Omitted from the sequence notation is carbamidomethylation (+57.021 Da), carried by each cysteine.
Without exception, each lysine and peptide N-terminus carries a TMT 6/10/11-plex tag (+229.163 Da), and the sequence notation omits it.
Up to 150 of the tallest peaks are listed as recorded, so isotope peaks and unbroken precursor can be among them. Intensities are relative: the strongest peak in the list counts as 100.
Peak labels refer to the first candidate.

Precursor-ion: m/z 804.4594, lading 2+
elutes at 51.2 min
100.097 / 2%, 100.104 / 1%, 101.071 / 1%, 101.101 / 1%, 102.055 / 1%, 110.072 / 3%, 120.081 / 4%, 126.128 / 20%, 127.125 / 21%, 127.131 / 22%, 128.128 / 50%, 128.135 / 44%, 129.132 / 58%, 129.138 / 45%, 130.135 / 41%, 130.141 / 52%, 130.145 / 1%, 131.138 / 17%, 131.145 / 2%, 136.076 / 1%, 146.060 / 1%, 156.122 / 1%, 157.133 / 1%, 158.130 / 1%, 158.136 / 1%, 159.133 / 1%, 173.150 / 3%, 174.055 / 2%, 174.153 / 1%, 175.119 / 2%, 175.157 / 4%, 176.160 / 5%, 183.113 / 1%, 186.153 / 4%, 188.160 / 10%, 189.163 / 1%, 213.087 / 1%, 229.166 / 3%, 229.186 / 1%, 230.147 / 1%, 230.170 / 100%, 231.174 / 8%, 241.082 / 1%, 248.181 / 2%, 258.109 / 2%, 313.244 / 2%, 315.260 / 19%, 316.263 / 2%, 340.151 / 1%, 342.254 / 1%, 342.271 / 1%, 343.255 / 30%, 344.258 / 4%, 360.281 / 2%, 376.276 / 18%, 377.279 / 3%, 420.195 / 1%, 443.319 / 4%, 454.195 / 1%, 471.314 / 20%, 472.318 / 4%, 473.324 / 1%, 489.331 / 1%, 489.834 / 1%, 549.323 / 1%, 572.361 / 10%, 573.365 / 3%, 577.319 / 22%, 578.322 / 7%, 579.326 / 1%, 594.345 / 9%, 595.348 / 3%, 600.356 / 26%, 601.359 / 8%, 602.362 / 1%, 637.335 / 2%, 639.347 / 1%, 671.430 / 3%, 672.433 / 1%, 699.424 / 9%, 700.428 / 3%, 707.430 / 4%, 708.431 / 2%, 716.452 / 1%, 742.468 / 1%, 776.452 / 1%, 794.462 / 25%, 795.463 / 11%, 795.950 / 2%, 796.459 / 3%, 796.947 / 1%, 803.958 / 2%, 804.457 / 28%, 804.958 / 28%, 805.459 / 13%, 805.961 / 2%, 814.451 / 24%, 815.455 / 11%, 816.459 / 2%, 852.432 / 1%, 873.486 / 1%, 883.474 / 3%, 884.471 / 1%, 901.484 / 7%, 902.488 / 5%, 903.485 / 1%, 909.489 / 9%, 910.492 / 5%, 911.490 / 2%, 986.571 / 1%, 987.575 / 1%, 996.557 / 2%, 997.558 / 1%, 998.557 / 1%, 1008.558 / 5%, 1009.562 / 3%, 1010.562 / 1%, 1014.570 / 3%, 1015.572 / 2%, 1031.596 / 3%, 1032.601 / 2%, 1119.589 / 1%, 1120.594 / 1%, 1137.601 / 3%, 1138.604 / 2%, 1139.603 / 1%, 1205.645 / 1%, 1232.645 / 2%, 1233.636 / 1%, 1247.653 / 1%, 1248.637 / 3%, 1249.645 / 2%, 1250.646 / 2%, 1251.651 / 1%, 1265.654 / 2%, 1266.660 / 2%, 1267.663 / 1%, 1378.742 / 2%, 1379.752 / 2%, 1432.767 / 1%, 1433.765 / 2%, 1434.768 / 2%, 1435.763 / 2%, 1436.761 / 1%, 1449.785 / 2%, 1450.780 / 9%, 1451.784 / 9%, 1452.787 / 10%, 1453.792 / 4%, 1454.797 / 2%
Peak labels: 376.276 (y1); 594.345 (y2); 707.430 (y3); 794.462 (y4); 909.489 (y5); 1008.558 (y6); 1137.601 (y7); 1265.654 (y8); 343.255 (b1); 471.314 (b2); 600.356 (b3); 699.424 (b4); 814.451 (b5); 901.484 (b6); 1014.570 (b7); 1232.645 (b8); 577.319 (y2-NH3); 776.452 (y4-H2O); 1119.589 (y7-H2O); 1247.653 (y8-H2O); 1248.637 (y8-NH3); 883.474 (b6-H2O); 996.557 (b7-H2O); 315.260 (a1); 443.319 (a2); 572.361 (a3); 671.430 (a4); 873.486 (a6); 986.571 (a7); 795.950 (precursor-NH3 2+); 804.457 (precursor 2+); 258.109 (int(QE)); 101.071 (immonium Q); 102.055 (immonium E); 230.170 (intact tag); 126.128 (reporter ion); 127.125 (reporter ion); 127.131 (reporter ion); 128.128 (reporter ion); 128.135 (reporter ion); 129.132 (reporter ion); 129.138 (reporter ion); 130.135 (reporter ion); 130.141 (reporter ion); 130.145 (reporter ion); 131.138 (reporter ion); 131.145 (reporter ion); 231.174 (intact tag isotope); 316.263 (a1 isotope); 344.258 (b1 isotope); 377.279 (y1 isotope); 472.318 (b2 isotope); 473.324 (b2 2nd isotope); 573.365 (a3 isotope); 578.322 (y2-NH3 isotope); 579.326 (y2-NH3 2nd isotope); 595.348 (y2 isotope); 601.359 (b3 isotope); 602.362 (b3 2nd isotope); 672.433 (a4 isotope); 700.428 (b4 isotope); 708.431 (y3 isotope); 795.463 (y4 isotope); 796.459 (precursor-NH3 2+ isotope); 804.958 (precursor 2+ isotope); 805.459 (precursor 2+ 2nd isotope); 805.961 (precursor 2+ 3rd isotope); 815.455 (b5 isotope); 816.459 (b5 2nd isotope); 884.471 (b6-H2O isotope); 902.488 (b6 isotope); 903.485 (b6 2nd isotope); 910.492 (y5 isotope); 911.490 (y5 2nd isotope); 987.575 (a7 isotope); 997.558 (b7-H2O isotope); 998.557 (b7-H2O 2nd isotope); 1009.562 (y6 isotope); 1010.562 (y6 2nd isotope); 1015.572 (b7 isotope); 1120.594 (y7-H2O isotope); 1138.604 (y7 isotope); 1139.603 (y7 2nd isotope); 1249.645 (y8-NH3 isotope); 1250.646 (y8-NH3 2nd isotope); 1251.651 (y8-NH3 3rd isotope); 1266.660 (y8 isotope); 1267.663 (y8 2nd isotope)
Sequence: LQEVDSLW[+31.9898]K
Certainty: 0.90
Lower-ranked matches: none in contention
PTMs: dioxidation on W8; Elemental formula: C67[13C]8H120N14[15N]2O22; Calculated mass: 1606.8972 Da; Error: +4.4 ppm; Intensity explained: 88%

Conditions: Biological source: Mus musculus. Conditions of this sample: strain: C57BL/6 background; material: tibialis anterior muscle; health: mixed: healthy and Duchenne muscular dystrophy models; multiplexed genotypes: wild type, mdx, mdx52 (3 mice each); fraction: IEF fraction 42. Enzyme used for proteolysis: trypsin. Which instrument and fragmentation? Q Exactive and HCD.